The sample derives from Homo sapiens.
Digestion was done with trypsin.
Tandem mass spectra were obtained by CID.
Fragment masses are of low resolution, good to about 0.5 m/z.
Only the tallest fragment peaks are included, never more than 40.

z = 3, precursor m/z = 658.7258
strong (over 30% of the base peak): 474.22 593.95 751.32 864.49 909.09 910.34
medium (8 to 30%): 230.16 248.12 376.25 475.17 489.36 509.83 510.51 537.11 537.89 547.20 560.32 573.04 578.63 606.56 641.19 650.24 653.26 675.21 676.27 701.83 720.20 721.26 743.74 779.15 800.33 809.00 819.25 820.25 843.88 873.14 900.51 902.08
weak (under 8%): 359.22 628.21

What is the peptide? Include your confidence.
[TMT6plex]-SRSLDLDGIIAEVK[TMT6plex] (95%)

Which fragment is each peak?
376.25	y1
751.32	y12²⁺
560.32	b3
650.24	b10²⁺
800.33	b13²⁺
359.22	y1-NH3
593.95	y9²⁺ or b9²⁺

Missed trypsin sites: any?
It contains 1, located after R2.

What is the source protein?
Keratin, type II cytoskeletal 7 (KRT7, P08729), residues 252 to 265.